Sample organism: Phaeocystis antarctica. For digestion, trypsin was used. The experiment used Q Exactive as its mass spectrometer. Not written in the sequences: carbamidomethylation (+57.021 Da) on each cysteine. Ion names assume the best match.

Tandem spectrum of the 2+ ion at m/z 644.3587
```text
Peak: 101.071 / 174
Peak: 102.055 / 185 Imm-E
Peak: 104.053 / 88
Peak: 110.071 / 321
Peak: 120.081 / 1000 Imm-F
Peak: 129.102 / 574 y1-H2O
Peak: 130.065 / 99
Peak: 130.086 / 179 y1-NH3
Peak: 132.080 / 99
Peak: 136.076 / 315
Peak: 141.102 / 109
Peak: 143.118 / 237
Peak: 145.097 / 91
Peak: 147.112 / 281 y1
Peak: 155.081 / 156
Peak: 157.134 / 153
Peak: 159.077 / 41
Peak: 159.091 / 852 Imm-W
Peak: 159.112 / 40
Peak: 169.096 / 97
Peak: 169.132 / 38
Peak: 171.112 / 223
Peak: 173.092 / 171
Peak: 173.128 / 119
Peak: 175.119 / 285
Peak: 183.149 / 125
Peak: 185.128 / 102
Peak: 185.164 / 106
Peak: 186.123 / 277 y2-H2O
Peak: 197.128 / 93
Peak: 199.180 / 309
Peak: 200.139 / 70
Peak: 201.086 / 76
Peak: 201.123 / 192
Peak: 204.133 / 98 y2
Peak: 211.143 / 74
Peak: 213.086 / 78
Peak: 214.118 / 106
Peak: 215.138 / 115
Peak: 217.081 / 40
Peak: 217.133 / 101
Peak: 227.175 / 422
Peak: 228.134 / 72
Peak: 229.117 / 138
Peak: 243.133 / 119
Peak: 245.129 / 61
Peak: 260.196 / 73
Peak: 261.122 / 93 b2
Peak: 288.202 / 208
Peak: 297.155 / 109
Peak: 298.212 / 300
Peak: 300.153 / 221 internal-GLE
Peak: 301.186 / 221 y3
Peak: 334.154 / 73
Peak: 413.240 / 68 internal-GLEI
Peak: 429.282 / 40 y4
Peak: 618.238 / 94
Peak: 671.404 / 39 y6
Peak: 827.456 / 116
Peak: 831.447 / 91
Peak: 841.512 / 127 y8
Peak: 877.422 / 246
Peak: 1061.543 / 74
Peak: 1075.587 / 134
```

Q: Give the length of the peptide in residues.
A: It has 11 residues.

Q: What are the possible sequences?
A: (ac)-AFWGLEIKPGK
Probability correct: 99%
Lower-ranked matches: nothing close

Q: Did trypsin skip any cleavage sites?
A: Missed sites: 0.

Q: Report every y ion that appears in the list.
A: y1, y2, y3, y4, y6 and y8.